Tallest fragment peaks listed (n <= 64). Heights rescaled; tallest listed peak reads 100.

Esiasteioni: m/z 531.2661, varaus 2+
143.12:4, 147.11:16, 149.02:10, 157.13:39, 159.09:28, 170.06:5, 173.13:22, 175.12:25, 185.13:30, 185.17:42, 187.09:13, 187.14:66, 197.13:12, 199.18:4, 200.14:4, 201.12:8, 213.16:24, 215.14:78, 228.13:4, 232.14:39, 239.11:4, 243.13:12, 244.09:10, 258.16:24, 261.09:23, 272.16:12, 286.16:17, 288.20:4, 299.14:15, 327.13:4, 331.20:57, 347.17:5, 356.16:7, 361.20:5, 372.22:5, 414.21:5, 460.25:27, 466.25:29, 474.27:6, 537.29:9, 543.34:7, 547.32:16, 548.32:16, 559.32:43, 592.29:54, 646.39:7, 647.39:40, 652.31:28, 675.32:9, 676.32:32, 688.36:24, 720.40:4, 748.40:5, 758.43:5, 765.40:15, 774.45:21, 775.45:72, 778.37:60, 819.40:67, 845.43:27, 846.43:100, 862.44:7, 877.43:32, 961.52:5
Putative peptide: EIMEVLDGR (99%)
PTMs: none
Calculated monoisotopic mass: 1060.5223 Da
Precursor error: -4.4 ppm
Explained intensity: 23%
Species: Mus musculus
Observed mass: 1060.518 Da
Peak annotations: {"y1": 175.12, "a2": 215.14, "y2": 232.14, "b2": 243.13, "y3": 347.17, "b3-H2O": 356.16, "y4": 460.25, "y5": 559.32, "y6": 688.36, "y7": 819.40}

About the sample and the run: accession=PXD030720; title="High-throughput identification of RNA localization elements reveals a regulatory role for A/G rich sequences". The sample was prepared from Mus musculus. Sample conditions: material: RNA pull-down eluate from differentiated neuronal cell lysate; extract: desthiobiotinylated RNA affinity purification. Enzyme: trypsin. Run on Q Exactive HF. Processing: isotope clusters collapsed and converted to charge 1; other peaks left as measured.